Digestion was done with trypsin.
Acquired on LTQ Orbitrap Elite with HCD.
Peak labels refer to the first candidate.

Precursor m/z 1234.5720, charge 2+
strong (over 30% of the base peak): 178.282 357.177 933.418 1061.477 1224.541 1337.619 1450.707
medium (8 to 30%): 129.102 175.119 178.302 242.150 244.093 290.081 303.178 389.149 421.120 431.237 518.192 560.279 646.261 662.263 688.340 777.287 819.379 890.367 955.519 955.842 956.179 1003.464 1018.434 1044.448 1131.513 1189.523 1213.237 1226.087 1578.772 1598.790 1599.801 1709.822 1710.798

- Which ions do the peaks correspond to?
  [(175.12, "y_1 +R"), (303.18, "y_2 +Q"), (431.24, "y_3 +Q"), (560.28, "y_4 +E"), (688.34, "y_5 +Q"), (819.38, "y_6 +M"), (933.42, "y_7 +N"), (1061.48, "y_8 +Q"), (1224.54, "y_9 +Y"), (1337.62, "y_10 +L"), (1450.71, "y_11 +L"), (1578.77, "y_12 +Q"), (1709.82, "y_13 +M"), (242.15, "b_2 +LQ"), (357.18, "b_3 +D"), (890.37, "b_7"), (1018.43, "b_8 +Q"), (1131.51, "b_9 +L"), (1044.45, "y_8-NH3"), (244.09, "QD internal"), (290.08, "C(+57.02)E internal"), (389.15, "DLC(+57.02) internal"), (421.12, "C(+57.02)EM internal"), (518.19, "DLC(+57.02)E internal")]

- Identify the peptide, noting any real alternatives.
  #1 LQDLC(+57.02)EMQLLYQNMQEQQR 0.99

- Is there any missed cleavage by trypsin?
  None were missed.

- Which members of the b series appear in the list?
  b2, b3, b7, b8 and b9.

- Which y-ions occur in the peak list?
  y1, y2, y3, y4, y5, y6, y7, y8, y9, y10, y11, y12 and y13.

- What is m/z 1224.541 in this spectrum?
  The signal at m/z 1224.541 is annotated y_9: the last 9 residues (YQNMQEQQR), charge 1+.